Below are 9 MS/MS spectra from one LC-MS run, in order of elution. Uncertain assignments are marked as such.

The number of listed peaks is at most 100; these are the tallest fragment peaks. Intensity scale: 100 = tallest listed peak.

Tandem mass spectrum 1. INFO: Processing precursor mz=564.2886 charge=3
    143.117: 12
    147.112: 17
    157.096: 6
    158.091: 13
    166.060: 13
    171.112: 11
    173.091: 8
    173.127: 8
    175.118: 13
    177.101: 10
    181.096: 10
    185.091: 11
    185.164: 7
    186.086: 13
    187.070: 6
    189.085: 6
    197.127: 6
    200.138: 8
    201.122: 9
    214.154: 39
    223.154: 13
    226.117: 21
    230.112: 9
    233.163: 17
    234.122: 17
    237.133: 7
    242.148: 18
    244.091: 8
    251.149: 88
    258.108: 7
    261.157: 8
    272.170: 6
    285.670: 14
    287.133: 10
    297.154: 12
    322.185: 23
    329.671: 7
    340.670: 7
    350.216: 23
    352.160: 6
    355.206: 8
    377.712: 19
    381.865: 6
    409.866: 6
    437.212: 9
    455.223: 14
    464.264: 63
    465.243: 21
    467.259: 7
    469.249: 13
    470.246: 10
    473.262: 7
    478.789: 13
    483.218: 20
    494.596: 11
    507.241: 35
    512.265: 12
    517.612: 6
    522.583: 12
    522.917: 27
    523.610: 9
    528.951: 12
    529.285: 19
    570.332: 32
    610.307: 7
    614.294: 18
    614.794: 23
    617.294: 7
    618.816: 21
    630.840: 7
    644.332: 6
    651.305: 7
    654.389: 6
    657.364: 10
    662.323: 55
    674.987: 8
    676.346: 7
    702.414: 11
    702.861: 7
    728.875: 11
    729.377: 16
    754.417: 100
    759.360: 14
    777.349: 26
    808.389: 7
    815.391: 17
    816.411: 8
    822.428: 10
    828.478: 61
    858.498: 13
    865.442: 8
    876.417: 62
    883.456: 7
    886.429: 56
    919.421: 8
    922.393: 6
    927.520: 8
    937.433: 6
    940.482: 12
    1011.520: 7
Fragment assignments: a2 158.09 | y1 175.12 | b2 186.09 | internal LGA 242.15 | internal AGE 258.11 | y6++ 285.67 | b3 287.13 | internal APQ 297.15 | y8++ 377.71 | b5-H2O 437.21 | b5 455.22 | internal PAPQA 465.24 | internal PQAGE 483.22 | y6 570.33 | y13-NH3++ 610.31 | y13++ 618.82 | y7 657.36 | b7-H2O 662.32 | y15++ 702.86 | y8 754.42 | b9 808.39 | y9-H2O 865.44 | y9 883.46 | b10-H2O 919.42 | b10 937.43 | y10 940.48 | y11 1011.52
Proposed peptide: [+57.0215]-GATPAPQAGEPSPGLGAR
Certainty: 0.55
Could also be: none of these, probability 0.45

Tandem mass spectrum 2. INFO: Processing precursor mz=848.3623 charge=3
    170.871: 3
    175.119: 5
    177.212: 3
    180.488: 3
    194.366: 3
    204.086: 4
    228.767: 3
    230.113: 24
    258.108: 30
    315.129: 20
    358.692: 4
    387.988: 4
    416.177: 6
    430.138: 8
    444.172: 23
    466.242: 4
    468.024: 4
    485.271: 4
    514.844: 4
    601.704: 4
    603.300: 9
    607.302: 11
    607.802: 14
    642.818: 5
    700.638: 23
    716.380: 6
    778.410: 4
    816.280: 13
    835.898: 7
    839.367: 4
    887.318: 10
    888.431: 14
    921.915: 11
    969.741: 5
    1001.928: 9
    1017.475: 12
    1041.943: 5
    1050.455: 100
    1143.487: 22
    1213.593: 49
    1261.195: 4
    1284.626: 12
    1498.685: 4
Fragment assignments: y1 175.12 | a2 230.11 | b2 258.11 | b3 315.13 | y5++ 358.69 | a4 416.18 | internal PC[+57.0215]GD 430.14 | b4 444.17 | y3 466.24 | y4 603.30 | y10++ 607.30 | y10++ 13C 607.80 | y11++ 642.82 | y5 716.38 | y15++ 835.90 | y7 888.43 | y17++ 921.92 | y18++ 1001.93 | y8 1017.48 | y19-NH3++ 1041.94 | y19++ 1050.46 | y21++ 1143.49 | y10 1213.59 | y11 1284.63
Proposed peptide: [+57.0215]-AEGEPC[+57.0215]GDEGAEAPVEGDIHYQR
Certainty: 0.65
Could also be: AE[+57.0215]GEPC[+57.0215]GDEGAEAPVEGDIHYQR, probability 0.05; none of these, probability 0.30
Too few site-determining ions to place the modification firmly.

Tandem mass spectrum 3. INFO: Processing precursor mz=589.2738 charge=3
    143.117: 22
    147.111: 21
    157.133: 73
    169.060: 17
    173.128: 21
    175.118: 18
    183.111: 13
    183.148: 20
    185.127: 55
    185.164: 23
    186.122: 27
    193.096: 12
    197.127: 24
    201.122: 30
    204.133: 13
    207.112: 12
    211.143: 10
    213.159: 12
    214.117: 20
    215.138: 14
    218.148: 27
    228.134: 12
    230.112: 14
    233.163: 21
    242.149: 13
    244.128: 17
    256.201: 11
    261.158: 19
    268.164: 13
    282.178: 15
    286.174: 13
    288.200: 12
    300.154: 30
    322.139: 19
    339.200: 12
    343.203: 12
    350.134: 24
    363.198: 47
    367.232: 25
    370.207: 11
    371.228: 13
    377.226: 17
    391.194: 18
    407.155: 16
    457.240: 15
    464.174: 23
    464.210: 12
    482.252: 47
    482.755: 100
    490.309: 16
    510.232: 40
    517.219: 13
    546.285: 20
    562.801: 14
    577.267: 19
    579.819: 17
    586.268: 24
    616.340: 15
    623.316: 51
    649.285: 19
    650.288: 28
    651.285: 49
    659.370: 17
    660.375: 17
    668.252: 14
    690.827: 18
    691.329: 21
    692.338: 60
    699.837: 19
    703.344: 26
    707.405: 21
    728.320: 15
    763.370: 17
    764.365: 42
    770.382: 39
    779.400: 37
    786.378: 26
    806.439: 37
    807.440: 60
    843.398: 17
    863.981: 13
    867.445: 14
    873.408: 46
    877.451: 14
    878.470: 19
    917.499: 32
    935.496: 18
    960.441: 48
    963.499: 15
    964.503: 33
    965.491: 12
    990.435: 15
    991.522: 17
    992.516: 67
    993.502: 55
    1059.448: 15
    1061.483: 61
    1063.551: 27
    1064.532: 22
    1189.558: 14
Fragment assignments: b2-H2O 169.06 | y1 175.12 | internal GGL 228.13 | a3 322.14 | b3 350.13 | y3 363.20 | internal YGGL 391.19 | b4 407.16 | b5 464.17 | y4 510.23 | y10-H2O++ 586.27 | y5 623.32 | y13-H2O++ 699.84 | y6 786.38 | y7 873.41 | y8 960.44 | y9 1061.48 | y10 1189.56
Proposed peptide: [+27.9949]-SAYGGLQTSSYLM[+15.9949]STR
Certainty: 0.85
Could also be: none of these, probability 0.15
Modified residues: formylation on the N-terminus and oxidation on M13
Protein match: Neurofilament light polypeptide (NEFL, P07196)
Order taken from the database: S1-Y3, S14-T15

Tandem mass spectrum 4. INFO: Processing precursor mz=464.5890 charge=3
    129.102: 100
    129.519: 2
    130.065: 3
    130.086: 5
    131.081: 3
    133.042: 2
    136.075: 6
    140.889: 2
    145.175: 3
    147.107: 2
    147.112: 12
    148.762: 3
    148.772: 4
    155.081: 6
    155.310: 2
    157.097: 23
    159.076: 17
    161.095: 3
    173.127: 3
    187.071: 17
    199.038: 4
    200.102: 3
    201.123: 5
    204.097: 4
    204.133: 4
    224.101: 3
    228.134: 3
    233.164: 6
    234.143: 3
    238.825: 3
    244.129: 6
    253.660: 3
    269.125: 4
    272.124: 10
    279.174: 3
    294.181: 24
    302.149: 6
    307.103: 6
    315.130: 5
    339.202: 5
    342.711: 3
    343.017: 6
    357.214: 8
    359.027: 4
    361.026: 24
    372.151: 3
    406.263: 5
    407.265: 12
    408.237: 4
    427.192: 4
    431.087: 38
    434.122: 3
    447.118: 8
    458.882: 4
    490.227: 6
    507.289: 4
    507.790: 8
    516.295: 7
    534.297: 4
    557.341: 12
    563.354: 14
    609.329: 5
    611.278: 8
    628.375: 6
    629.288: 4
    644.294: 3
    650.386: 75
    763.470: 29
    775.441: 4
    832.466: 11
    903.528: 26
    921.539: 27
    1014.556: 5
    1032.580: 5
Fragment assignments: a2 129.10 | y1-NH3 130.09 | internal GT-CO 131.08 | y1 147.11 | b2 157.10 | internal GT 159.08 | internal LS-CO 173.13 | internal DA 187.07 | internal AQ 200.10 | internal LS 201.12 | y3++ 204.13 | a3 244.13 | b3 272.12 | y2 294.18 | internal DAQ 315.13 | internal LSK[+27.9949]-H2O 339.20 | internal LSK[+27.9949] 357.21 | internal DAQG 372.15 | y3 407.27 | y9-H2O++ 516.30 | y4 563.35 | y11-H2O++ 609.33 | b7-H2O 611.28 | b7 629.29 | y5 650.39 | y6 763.47 | y8-H2O 903.53 | y8 921.54 | y9-NH3 1032.58
Proposed peptide: GVDAQGTLSK[+27.9949]IFK
Certainty: 0.90
Modified residues: formylation on K10
Protein match: Myelin basic protein (MBP, P02686)
Order taken from the database: G1-V2, A4-Q5, G6-T7

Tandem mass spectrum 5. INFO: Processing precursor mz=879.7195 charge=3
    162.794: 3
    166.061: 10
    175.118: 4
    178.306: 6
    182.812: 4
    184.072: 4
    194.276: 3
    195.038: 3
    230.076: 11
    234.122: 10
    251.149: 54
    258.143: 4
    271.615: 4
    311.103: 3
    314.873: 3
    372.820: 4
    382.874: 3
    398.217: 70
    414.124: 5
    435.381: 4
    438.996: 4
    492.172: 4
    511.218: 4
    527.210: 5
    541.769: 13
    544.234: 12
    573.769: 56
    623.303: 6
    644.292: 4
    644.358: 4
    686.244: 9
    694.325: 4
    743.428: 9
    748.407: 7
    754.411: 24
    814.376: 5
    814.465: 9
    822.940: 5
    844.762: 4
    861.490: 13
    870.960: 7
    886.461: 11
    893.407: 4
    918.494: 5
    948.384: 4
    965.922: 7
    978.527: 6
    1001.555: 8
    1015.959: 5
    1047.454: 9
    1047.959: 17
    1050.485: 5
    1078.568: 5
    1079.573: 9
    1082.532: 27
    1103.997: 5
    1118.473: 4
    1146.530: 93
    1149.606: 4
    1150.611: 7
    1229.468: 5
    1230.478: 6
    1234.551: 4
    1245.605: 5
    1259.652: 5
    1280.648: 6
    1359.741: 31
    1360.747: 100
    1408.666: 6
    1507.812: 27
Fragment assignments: y1 175.12 | b2 230.08 | b4-NH3 414.12 | b5-NH3 527.21 | y10-CH4SO++ 541.77 | b5 544.23 | y10++ 573.77 | y11++ 623.30 | y16++ 965.92 | y17++ 1047.45 | y17++ 13C 1047.96 | y10-CH4SO 1082.53 | y18++ 1104.00 | y10 1146.53 | b10 1229.47 | b10 13C 1230.48 | y11 1245.61 | y12 1408.67
Proposed peptide: DNSNLYM[+31.9898]VMEYVPGGEM[+15.9949]FSHLR
Certainty: 0.20
Could also be: DNSNLYMVM[+31.9898]EYVPGGEM[+15.9949]FSHLR, probability 0.15; DNSNLYM[+31.9898]VMEYVP[+15.9949]GGEMFSHLR, probability 0.05; none of these, probability 0.60
Too few site-determining ions to place the modification firmly.

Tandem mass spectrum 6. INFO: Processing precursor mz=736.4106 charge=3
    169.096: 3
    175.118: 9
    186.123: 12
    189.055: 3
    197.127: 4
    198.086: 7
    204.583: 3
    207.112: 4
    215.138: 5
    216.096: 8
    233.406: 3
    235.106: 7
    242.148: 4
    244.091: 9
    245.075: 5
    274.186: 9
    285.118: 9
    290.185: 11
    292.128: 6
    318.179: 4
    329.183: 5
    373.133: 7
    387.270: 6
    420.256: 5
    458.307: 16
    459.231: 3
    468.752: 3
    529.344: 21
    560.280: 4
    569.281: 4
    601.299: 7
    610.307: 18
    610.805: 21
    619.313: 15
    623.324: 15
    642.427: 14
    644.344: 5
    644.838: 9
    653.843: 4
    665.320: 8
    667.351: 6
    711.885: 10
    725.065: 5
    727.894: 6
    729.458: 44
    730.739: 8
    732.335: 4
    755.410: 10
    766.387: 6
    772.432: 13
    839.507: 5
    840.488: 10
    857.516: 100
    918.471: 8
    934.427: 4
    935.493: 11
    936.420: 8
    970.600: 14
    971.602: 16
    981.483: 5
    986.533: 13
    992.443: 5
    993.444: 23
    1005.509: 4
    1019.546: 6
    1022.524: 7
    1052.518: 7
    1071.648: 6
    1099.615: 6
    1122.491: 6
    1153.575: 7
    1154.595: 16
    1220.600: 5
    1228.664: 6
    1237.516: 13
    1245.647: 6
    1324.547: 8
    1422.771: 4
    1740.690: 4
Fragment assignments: y1 175.12 | internal PV 197.13 | internal NT-H2O 198.09 | internal TI 215.14 | internal NT 216.10 | internal IQ 242.15 | y2 274.19 | b2 292.13 | internal NTI 329.18 | y3 387.27 | y8-H2O++ 420.26 | y4 458.31 | b3-H2O 459.23 | y5 529.34 | b9-NH3++ 560.28 | b10-H2O++ 610.31 | b10-H2O++ 13C 610.81 | b10++ 619.31 | y6 642.43 | y7 729.46 | p-NH3+++ 730.74 | b6-NH3 755.41 | b6 772.43 | y8-H2O 839.51 | y8-NH3 840.49 | y8 857.52 | b7-NH3 918.47 | b7 935.49 | y9 970.60 | y9 13C 971.60 | b8-NH3 1005.51 | b8 1022.52 | y10 1071.65 | b10-NH3 1220.60
Proposed peptide: QYK[+57.0215]PVVYSNTIQSLAAIVR
Certainty: 0.55
Could also be: [+57.0215]-QYKPVVYSNTIQSLAAIVR, probability 0.15; none of these, probability 0.30
Too few site-determining ions to place the modification firmly.

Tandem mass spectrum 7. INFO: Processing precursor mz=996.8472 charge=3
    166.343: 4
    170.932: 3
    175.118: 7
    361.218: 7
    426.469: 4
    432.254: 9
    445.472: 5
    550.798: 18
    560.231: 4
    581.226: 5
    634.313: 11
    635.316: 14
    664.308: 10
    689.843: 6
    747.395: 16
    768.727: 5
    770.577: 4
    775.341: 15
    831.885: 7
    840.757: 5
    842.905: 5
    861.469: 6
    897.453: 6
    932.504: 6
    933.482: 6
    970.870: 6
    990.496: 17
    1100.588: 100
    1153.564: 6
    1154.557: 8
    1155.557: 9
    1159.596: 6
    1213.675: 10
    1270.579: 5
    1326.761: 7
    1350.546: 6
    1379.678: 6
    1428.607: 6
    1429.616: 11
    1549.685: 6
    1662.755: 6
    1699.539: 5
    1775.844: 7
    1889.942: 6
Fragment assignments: y10++ 550.80 | b14++ 775.34 | b15++ 831.89 | y7 861.47 | y8 932.50 | y10 1100.59 | b11 1159.60 | y11 1213.68 | y12 1326.76 | b14 1549.69 | b15 1662.76 | b16 1775.84
Proposed peptide: AKPYEGSILEADC[+57.0215]DILIPAASEK[+27.9949]QLTK
Certainty: 0.35
Could also be: none of these, probability 0.65

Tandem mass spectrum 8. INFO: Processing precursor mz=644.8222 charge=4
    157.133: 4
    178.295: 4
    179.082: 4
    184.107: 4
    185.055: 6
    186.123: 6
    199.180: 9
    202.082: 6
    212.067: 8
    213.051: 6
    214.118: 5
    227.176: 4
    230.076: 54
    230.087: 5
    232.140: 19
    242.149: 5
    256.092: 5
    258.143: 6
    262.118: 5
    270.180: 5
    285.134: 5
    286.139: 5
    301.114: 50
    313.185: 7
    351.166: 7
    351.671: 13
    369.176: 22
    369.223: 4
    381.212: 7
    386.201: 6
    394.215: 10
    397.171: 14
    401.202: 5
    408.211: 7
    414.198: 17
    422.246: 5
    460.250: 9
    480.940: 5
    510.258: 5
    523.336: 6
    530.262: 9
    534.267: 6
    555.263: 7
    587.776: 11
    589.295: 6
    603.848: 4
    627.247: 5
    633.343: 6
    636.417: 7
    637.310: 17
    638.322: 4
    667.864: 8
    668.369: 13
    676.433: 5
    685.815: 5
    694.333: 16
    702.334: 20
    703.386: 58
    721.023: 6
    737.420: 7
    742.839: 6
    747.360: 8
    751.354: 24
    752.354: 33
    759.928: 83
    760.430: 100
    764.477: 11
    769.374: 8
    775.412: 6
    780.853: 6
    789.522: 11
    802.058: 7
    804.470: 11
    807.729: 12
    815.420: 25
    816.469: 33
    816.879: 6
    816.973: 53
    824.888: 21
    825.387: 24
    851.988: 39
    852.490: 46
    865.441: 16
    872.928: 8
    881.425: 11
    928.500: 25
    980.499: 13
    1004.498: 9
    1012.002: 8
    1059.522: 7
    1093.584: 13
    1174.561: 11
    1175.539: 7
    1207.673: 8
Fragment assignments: a2 186.12 | b2 214.12 | y2 232.14 | internal LDG 286.14 | b5++ 351.67 | b6++ 408.21 | y4 460.25 | y9++ 530.26 | b4 555.26 | y10++ 587.78 | y5 589.30 | y11++ 637.31 | y12-NH3++ 685.82 | y12++ 694.33 | b5 702.33 | y13-NH3++ 742.84 | y13++ 751.35 | y6 752.35 | b6 815.42 | y14++ 824.89 | y14++ 13C 825.39 | y7 865.44 | y15++ 881.43 | b7 928.50 | y9 1059.52
Proposed peptide: VNFH[+57.0215]FILFNNVDGHLYELDGR
Certainty: 0.65
Could also be: [+57.0215]-VNFHFILFNNVDGHLYELDGR, probability 0.05; none of these, probability 0.30
Too few site-determining ions to place the modification firmly.

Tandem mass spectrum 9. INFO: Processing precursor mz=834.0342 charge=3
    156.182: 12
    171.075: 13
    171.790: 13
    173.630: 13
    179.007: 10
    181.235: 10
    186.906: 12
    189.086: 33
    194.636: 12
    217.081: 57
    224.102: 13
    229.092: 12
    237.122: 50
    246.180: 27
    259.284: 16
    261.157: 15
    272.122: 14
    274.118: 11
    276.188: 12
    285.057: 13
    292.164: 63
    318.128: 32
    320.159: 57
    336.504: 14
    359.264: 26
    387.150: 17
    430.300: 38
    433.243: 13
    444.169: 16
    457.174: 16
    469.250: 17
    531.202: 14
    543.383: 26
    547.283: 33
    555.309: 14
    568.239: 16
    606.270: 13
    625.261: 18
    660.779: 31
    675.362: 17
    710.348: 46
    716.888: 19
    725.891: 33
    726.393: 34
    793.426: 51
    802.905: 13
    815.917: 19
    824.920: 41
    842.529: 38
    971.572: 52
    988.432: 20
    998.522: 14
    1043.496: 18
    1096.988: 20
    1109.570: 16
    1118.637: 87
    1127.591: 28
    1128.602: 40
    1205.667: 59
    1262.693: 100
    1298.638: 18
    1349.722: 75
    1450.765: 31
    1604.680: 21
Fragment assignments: y2 237.12 | a2 292.16 | b2 320.16 | b3 433.24 | b4 547.28 | b5 710.35 | b7 988.43 | b13 1604.68
Proposed peptide: [+57.0215]-VYINYYDM[+15.9949]NAANVGWNNSTFA
Certainty: 0.40
Could also be: none of these, probability 0.60

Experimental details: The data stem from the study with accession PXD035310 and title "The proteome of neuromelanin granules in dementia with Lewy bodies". organism=Homo sapiens. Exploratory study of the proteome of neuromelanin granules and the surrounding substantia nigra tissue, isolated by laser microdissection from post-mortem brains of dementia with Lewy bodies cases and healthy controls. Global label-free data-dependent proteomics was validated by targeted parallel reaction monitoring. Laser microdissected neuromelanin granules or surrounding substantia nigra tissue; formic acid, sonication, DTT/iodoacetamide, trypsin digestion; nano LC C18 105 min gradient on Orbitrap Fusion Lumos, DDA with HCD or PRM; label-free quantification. Digested with trypsin. Measured on Orbitrap Fusion Lumos (HCD).